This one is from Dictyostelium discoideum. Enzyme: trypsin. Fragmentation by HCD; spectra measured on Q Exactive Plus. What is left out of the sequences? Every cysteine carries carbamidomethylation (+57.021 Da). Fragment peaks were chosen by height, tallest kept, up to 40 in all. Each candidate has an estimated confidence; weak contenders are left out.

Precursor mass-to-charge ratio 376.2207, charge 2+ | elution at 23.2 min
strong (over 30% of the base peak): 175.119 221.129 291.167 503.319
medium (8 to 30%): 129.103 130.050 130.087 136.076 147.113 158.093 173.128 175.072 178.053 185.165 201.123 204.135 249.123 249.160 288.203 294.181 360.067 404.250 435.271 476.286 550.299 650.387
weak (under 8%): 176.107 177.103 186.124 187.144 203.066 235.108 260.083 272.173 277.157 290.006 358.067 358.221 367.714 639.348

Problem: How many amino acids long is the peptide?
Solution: The peptide is 7 residues long.

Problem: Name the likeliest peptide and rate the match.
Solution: TFVISGK [confident, 99%]

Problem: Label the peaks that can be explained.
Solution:
129.10,y1-H2O
130.09,y1-NH3
147.11,y1
173.13,internal-IS-CO
186.12,y2-H2O
201.12,internal-IS
204.14,y2
221.13,a2
249.12,b2
291.17,y3
404.25,y4
503.32,y5
650.39,y6

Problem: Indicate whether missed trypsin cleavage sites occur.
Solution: No missed cleavages.

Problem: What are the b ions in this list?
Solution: b2.

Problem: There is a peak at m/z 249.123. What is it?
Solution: m/z 249.123, ion b2, the first 2 residues (TF), charge 1+.

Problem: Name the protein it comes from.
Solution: Nascent polypeptide-associated complex subunit beta (nacB, Q54TR8), residues 84 to 90.